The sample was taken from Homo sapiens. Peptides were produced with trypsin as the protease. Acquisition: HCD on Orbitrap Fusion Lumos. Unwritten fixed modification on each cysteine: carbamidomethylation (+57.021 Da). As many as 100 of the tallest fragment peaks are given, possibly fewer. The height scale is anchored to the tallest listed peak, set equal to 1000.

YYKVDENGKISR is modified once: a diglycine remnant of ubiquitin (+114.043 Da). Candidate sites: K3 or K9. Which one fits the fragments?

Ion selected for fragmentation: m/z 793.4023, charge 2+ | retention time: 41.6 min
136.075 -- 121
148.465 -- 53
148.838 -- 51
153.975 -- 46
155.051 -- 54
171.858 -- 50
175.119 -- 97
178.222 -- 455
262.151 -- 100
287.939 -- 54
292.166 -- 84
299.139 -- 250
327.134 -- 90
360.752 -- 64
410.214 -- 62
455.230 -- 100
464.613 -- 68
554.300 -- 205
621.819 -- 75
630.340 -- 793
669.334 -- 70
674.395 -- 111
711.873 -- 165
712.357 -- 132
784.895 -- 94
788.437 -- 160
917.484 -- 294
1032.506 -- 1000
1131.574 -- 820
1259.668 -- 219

Putting the modification on K9 matches y7 at 917.484, y8 at 1032.506 and y9 at 1131.574; putting it on K3 does not. The site is K9, and the peptide is written YYKVDENGK[GG]ISR.

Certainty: near certain, 99%
Ion assignments: Imm-Y = 136.075; y1 = 175.119; y2 = 262.151; internal-YK = 292.166; a2 = 299.139; b2 = 327.134; b3 = 455.230; b4 = 554.300; y10^2 = 630.340; y5 = 674.395; y11^2 = 711.873; precursor-NH3^2 = 784.895; y6 = 788.437; y7 = 917.484; y8 = 1032.506; y9 = 1131.574; y10 = 1259.668